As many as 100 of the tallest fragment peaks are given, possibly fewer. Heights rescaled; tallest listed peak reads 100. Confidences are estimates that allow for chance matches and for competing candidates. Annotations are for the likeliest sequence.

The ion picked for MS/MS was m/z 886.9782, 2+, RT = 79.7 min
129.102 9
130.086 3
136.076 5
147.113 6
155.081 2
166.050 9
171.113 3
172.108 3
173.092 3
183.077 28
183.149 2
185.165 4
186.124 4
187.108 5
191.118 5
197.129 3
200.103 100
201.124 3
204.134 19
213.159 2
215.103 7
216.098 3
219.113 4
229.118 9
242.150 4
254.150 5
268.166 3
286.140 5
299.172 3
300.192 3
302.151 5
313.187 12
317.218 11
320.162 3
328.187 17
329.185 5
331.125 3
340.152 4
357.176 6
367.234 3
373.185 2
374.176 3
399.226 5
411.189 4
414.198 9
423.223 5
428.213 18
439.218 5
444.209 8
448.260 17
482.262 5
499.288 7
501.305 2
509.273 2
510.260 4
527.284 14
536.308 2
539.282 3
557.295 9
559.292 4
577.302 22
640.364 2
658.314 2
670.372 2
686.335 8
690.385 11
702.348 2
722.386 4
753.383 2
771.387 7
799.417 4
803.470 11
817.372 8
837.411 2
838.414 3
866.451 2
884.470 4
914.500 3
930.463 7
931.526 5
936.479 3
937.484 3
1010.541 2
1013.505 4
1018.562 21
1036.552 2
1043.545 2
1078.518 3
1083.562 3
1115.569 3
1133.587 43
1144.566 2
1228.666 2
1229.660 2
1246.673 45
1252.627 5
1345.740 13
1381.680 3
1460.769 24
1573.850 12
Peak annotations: 129.102 -> y1-H2O | 130.086 -> y1-NH3 | 147.113 -> y1 | 171.113 -> int(LG) | 172.108 -> a2 | 183.077 -> b2-NH3 | 185.165 -> int(VI-CO) | 186.124 -> y2-H2O | 187.108 -> y2-NH3 | 200.103 -> b2 | 201.124 -> int(ID-CO) | 204.134 -> y2 | 213.159 -> int(VI) | 215.103 -> int(DV) | 216.098 -> int(SQ) | 229.118 -> int(ID) | 242.150 -> int(QI) | 300.192 -> y3-NH3 | 302.151 -> int(MLG) | 313.187 -> b3 | 317.218 -> y3 | 328.187 -> int(IDV) | 329.185 -> int(SQL) | 331.125 -> int(DSQ) | 357.176 -> int(QID) | 374.176 -> int(IEM) | 411.189 -> b4-NH3 | 428.213 -> b4 | 444.209 -> int(IDSQ) | 448.260 -> y4 | 499.288 -> a5 | 509.273 -> b5-H2O | 510.260 -> b5-NH3 | 527.284 -> b5 | 559.292 -> y5-H2O | 577.302 -> y5 | 640.364 -> b6 | 690.385 -> y6 | 803.470 -> y7 | 914.500 -> y8-NH3 | 931.526 -> y8 | 1018.562 -> y9 | 1083.562 -> b10 | 1115.569 -> y10-H2O | 1133.587 -> y10 | 1228.666 -> y11-H2O | 1229.660 -> y11-H2O M+1 | 1246.673 -> y11 | 1345.740 -> y12 | 1460.769 -> y13 | 1573.850 -> y14
Possible peptides:
  AQIDVIDSQLIEMLGK - 99%
Modified residues: none; Elemental formula: C77H133N19O26S; Calculated monoisotopic mass: 1771.9390 Da; Order not fixed by the main ion series: A1-Q2

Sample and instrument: This one is from Maribacter sp. MAR_2009_72. Conditions of this sample: strain: MAR_2009_72 (DSM 29384); material: cells; medium: HaHa_100V with 0.3 g/L casamino acids; treatment: galactose; dose: 2 g/L; time: harvest at OD600 0.25. Protease: trypsin. The instrument was Q Exactive HF, and the fragmentation method was HCD.